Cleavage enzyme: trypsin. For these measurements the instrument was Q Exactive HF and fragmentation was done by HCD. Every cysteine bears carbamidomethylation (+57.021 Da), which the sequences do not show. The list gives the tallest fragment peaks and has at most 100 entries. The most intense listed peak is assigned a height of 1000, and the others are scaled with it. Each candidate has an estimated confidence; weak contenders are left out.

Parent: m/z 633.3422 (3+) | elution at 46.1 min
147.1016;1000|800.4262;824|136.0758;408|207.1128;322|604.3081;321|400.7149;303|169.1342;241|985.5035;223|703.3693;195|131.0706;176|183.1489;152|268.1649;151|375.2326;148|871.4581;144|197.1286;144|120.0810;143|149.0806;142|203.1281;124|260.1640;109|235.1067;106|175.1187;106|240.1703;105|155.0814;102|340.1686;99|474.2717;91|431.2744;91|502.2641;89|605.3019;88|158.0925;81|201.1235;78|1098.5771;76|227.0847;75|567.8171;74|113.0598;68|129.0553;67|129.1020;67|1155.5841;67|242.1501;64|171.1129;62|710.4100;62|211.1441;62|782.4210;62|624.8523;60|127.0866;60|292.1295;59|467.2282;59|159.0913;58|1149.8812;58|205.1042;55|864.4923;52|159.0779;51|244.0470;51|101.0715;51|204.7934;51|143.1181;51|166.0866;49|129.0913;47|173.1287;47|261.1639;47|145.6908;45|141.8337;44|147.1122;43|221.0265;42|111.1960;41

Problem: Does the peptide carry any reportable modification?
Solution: No, none.

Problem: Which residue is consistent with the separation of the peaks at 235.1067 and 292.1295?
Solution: Here the gap is 57.0228, a match for glycine (G) with its residue mass of 57.0215.

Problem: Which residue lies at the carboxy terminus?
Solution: Arginine, symbol R.

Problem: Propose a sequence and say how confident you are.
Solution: AYGPIIQGLNAPVNDLSR 0.99

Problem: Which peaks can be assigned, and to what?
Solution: immonium Q = 101.0715, int. GP-CO = 127.0866, immonium Y = 136.0758, int. GL-CO = 143.1181, int. GP = 155.0814, y1-NH3 = 158.0925, int. PV-CO = 169.1342, int. GL = 171.1129, int. LS-CO = 173.1287, y1 = 175.1187, int. PI-CO = 183.1489, int. PV = 197.1286, int. LS = 201.1235, a2 = 207.1128, int. PI = 211.1441, b2 = 235.1067, int. IQ = 242.1501, int. GPI = 268.1649, b3 = 292.1295, y3 = 375.2326, y7^2 = 400.7149, a5 = 474.2717, b5 = 502.2641, y5 = 604.3081, y6 = 703.3693, b8-H2O = 782.4210, b8 = 800.4262, y8 = 871.4581, y9 = 985.5035

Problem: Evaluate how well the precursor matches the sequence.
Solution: The calculated m/z equals 633.3425; accordingly, the error equals -0.5 ppm.

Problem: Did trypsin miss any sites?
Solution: No, none.

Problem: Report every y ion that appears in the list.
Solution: y1, y3, y5, y6, y7, y8 and y9.